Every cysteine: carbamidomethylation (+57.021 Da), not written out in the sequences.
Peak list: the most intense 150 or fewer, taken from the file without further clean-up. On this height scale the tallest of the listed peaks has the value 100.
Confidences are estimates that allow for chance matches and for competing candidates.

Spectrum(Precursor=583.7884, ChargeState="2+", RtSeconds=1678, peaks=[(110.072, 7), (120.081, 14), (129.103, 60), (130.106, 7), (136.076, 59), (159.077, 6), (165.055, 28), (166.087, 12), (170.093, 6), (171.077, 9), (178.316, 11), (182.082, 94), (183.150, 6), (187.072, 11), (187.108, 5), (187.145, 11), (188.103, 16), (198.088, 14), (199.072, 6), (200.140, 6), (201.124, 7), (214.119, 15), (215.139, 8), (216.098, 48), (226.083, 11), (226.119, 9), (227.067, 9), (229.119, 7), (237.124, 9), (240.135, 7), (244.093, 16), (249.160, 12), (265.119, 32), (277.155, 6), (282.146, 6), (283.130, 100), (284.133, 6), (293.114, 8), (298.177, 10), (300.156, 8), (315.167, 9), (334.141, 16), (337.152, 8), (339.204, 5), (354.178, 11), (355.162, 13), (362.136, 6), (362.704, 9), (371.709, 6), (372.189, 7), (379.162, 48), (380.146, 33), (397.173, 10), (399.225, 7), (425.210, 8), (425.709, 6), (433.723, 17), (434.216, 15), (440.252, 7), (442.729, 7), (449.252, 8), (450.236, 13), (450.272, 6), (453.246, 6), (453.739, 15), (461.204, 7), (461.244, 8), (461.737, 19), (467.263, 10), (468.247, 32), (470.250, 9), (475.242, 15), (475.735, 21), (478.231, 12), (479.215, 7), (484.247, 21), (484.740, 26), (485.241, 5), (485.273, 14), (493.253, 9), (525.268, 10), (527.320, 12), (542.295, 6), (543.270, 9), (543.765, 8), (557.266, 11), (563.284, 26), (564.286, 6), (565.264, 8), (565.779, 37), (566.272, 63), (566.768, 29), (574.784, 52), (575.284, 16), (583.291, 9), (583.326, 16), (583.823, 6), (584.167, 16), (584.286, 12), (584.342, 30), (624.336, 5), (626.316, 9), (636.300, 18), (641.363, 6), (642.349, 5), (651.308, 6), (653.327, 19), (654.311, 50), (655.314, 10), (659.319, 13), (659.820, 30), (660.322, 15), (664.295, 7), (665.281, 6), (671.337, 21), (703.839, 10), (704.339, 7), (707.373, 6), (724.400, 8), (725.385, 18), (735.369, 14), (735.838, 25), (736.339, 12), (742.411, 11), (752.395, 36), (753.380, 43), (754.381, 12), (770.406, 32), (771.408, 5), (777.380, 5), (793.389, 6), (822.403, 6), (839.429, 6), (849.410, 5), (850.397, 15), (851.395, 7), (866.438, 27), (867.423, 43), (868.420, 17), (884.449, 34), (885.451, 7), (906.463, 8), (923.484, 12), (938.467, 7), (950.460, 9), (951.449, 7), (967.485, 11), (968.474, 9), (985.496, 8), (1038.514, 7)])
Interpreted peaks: 182.082: y1 | 283.130: y2 | 397.173: y3 | 923.484: y8 | 1038.514: y9 | 244.093: b2 | 372.189: b3 | 485.273: b4 | 542.295: b5 | 671.337: b6 | 770.406: b7 | 884.449: b8 | 442.729: b8^2 | 985.496: b9 | 493.253: b9^2 | 265.119: y2-18 | 379.162: y3-18 | 380.146: y3-17 | 478.231: y4-18 | 479.215: y4-17 | 664.295: y6-18 | 665.281: y6-17 | 777.380: y7-18 | 906.463: y8-17 | 453.246: y8-18^2 | 226.083: b2-18 | 227.067: b2-17 | 354.178: b3-18 | 355.162: b3-17 | 467.263: b4-18 | 468.247: b4-17 | 525.268: b5-17 | 653.327: b6-18 | 654.311: b6-17 | 752.395: b7-18 | 753.380: b7-17 | 866.438: b8-18 | 867.423: b8-17 | 433.723: b8-18^2 | 434.216: b8-17^2 | 967.485: b9-18 | 968.474: b9-17 | 484.247: b9-18^2 | 484.740: b9-17^2 | 216.098: a2 | 742.411: a7 | 574.784: p-18^2 | 159.077: GE-28 internal | 187.072: GE internal | 201.124: EV-28 internal | 214.119: VN internal | 229.119: EV internal | 282.146: LGE-18 internal | 300.156: LGE internal | 315.167: VNT internal | 399.225: LGEV internal | 136.076: immonium Y | 284.133: y2 iso1 | 485.241: b9-17^2 iso1 | 575.284: p-18^2 iso1 | 655.314: b6-17 iso1 | 754.381: b7-17 iso1 | 771.408: b7 iso1 | 868.420: b8-17 iso1 | 885.451: b8 iso1
Peptide call: QDKLGEVNTY
Assignment confidence: 0.99
Other contenders: none
Formula: C50H79N13O19
Mass error: +0.6 ppm
Explained intensity: 55%
From protein: Apolipoprotein A-IV (APOA4, P06727)
Taxon: Homo sapiens
Observed mass: 1165.562 Da
Order not fixed by the main ion series: none

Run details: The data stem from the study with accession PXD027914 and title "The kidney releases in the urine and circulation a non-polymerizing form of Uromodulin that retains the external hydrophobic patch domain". Species: Homo sapiens. Experimental condition: method: Orbitrap Fusion Lumos, chymotrypsin digest, EThcD. The proteins were cleaved with chymotrypsin. The technique used to fragment the peptides was HCD.